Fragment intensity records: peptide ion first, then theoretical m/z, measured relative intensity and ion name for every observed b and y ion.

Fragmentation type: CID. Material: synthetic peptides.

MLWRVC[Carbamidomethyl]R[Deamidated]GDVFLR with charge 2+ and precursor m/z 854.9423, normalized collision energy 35
<pre>
534.340 | 290 "y4"
649.367 | 30 "y5"
706.388 | 70 "y6"
846.411 | 999 "b6"
1023.504 | 10 "y8"
1175.545 | 170 "b9"
1274.613 | 10 "b10"
1534.766 | 20 "b12"
</pre>

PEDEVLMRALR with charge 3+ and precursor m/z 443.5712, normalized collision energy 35
<pre>
175.119 | 20 "y1"
227.103 | 130 "b2"
323.694 | 20 "y5^2+"
342.130 | 120 "b3"
359.240 | 10 "y3"
380.237 | 30 "y6^2+"
429.771 | 170 "y7^2+"
471.172 | 30 "b4"
485.737 | 20 "b8^2+"
494.292 | 150 "y8^2+"
521.255 | 10 "b9^2+"
551.805 | 999 "y9^2+"
570.241 | 20 "b5"
616.327 | 999 "y10^2+"
</pre>

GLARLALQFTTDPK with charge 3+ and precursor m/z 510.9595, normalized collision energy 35
<pre>
171.113 | 30 "b2"
242.150 | 50 "b3"
244.166 | 919 "y2"
281.148 | 20 "y5^2+"
291.690 | 70 "b6^2+"
348.232 | 240 "b7^2+"
354.682 | 170 "y6^2+"
359.193 | 70 "y3"
398.251 | 210 "b4"
412.261 | 999 "b8^2+"
418.711 | 170 "y7^2+"
460.240 | 260 "y4"
475.253 | 150 "y8^2+"
485.795 | 539 "b9^2+"
536.319 | 470 "b10^2+"
561.288 | 480 "y5"
567.314 | 10 "y10^2+"
582.372 | 260 "b6"
586.843 | 50 "b11^2+"
644.356 | 729 "b12^2+"
645.364 | 390 "y11^2+"
680.883 | 400 "y12^2+"
692.883 | 10 "b13^2+"
695.456 | 270 "b7"
708.356 | 969 "y6"
823.515 | 310 "b8"
836.415 | 140 "y7"
949.499 | 40 "y8"
970.583 | 50 "b9"
</pre>

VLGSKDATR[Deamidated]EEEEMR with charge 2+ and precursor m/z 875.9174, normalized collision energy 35
<pre>
306.159 | 280 "y2"
357.213 | 60 "b4"
435.202 | 190 "y3"
485.308 | 130 "b5"
529.777 | 10 "b10^2+"
564.245 | 250 "y4"
600.335 | 210 "b6"
633.767 | 10 "y10^2+"
671.372 | 130 "b7"
693.287 | 250 "y5"
697.814 | 50 "y11^2+"
741.330 | 80 "y12^2+"
769.841 | 350 "y13^2+"
772.420 | 170 "b8"
822.330 | 999 "y6"
826.383 | 100 "y14^2+"
929.505 | 50 "b9"
979.415 | 90 "y7"
1058.548 | 30 "b10"
1080.463 | 140 "y8"
1151.500 | 180 "y9"
1187.590 | 60 "b11"
1266.527 | 230 "y10"
1316.633 | 60 "b12"
1445.675 | 120 "b13"
1538.675 | 30 "y13"
1576.716 | 40 "b14"
</pre>

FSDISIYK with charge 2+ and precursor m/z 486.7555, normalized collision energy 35
<pre>
147.113 | 20 "y1"
235.108 | 280 "b2"
310.176 | 80 "y2"
350.135 | 100 "b3"
423.260 | 50 "y3"
463.219 | 100 "b4"
510.292 | 250 "y4"
550.251 | 10 "b5"
623.376 | 170 "y5"
663.335 | 30 "b6"
738.403 | 999 "y6"
825.435 | 340 "y7"
826.398 | 160 "b7"
</pre>

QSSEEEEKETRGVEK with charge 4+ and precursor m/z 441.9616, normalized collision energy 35
<pre>
147.113 | 60 "y1"
316.182 | 50 "y8^3+"
345.201 | 999 "y6^2+"
359.196 | 210 "y9^3+"
375.224 | 20 "y3"
402.210 | 210 "y10^3+"
432.173 | 30 "b4"
445.200 | 50 "b11^3+"
474.201 | 80 "b8^2+"
488.239 | 180 "y12^3+"
517.250 | 579 "y13^3+"
538.291 | 30 "y9^2+"
538.723 | 120 "b9^2+"
540.245 | 519 "b14^3+"
546.260 | 90 "y14^3+"
561.215 | 20 "b5"
588.346 | 10 "y5"
602.812 | 40 "y10^2+"
667.297 | 20 "b11^2+"
690.258 | 20 "b6"
818.437 | 10 "y7"
</pre>